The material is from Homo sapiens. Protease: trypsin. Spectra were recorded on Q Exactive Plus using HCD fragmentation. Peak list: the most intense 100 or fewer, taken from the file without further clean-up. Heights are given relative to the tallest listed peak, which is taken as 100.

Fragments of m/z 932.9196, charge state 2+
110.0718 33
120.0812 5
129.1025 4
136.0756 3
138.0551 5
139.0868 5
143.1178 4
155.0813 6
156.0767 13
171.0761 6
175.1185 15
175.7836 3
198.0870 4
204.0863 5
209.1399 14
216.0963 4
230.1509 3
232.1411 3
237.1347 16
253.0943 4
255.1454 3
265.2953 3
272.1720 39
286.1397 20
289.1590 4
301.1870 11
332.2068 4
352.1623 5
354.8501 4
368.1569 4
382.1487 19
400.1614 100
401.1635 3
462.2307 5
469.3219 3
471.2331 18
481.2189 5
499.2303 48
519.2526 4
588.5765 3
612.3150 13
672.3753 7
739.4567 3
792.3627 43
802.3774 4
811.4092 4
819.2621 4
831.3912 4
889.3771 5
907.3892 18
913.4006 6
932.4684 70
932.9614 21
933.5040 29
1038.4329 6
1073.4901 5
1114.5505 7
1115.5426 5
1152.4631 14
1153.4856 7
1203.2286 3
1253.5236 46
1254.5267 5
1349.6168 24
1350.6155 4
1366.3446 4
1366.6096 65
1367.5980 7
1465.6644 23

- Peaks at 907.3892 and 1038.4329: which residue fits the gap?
  Subtraction gives 131.0437, which matches the residue mass of methionine (M) (131.0405).

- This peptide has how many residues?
  The peptide is 15 residues long.

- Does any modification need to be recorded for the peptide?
  Yes. To be listed: deamidation on N9.

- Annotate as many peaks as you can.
  110.0718 → immonium H
120.0812 → immonium F
136.0756 → immonium Y
175.1185 → y_1
198.0870 → int. TN-18
209.1399 → int. HV-28
216.0963 → int. TN
237.1347 → int. HV
253.0943 → int. DH
255.1454 → y_2-17
272.1720 → y_2
352.1623 → int. DHV
382.1487 → b_3-18
400.1614 → b_3
401.1635 → b_3 isotope
471.2331 → a_4
481.2189 → b_4-18
499.2303 → b_4
612.3150 → b_5
792.3627 → y_6
889.3771 → y_7-18
907.3892 → y_7
1038.4329 → y_8
1152.4631 → y_9
1253.5236 → y_10
1254.5267 → y_10 isotope
1366.6096 → y_11
1465.6644 → y_12

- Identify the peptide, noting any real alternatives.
  FDHVITNMN[Deamidated]NNYEPR
Assignment confidence: 99%

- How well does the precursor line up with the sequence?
  By calculation the m/z is 932.9178, which means an error of +2.0 ppm.